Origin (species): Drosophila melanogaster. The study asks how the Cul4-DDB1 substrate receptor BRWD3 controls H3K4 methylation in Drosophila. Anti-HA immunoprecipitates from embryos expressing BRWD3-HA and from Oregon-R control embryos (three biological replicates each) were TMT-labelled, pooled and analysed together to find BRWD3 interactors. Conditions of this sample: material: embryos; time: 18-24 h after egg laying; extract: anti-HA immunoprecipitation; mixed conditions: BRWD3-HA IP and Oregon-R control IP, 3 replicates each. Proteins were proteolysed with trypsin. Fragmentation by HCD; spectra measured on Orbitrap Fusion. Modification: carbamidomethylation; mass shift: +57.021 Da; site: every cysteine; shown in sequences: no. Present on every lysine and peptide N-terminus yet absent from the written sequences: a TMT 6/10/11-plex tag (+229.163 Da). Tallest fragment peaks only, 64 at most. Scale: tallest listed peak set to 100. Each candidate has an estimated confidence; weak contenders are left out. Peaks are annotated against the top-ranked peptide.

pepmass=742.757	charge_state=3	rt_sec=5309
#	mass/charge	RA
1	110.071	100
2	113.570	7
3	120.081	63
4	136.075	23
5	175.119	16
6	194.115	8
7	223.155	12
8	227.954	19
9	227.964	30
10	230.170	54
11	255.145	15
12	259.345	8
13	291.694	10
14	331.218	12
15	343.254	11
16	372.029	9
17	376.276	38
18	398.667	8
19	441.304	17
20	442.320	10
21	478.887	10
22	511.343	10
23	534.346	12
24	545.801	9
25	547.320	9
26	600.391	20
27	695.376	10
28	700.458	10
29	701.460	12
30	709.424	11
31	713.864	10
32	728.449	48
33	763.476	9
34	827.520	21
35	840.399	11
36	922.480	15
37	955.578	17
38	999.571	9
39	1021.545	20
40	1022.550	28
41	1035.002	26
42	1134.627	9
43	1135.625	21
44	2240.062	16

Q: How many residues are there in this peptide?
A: 17 residues in total.

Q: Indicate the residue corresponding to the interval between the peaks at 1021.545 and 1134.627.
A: The step is 113.082; leucine or isoleucine (L/I) has residue mass 113.084 and matches it.

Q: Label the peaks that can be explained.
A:
175.119	y1
922.480	y7
1021.545	y8
1134.627	y9
343.254	b1
442.320	b2
600.391	b4
728.449	b5
827.520	b6
955.578	b7
255.145	y2-NH3
511.343	b3-H2O
700.458	a5
110.071	immonium H
120.081	immonium F
230.170	whole tag

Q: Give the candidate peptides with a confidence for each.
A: IVSAQVQHIVFNEFLPR
Reliability: firm

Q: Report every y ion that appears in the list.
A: y1, y7, y8 and y9.

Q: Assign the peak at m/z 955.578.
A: m/z: 955.578 | Ion: b7 | Description: the first 7 residues (IVSAQVQ), charge 1+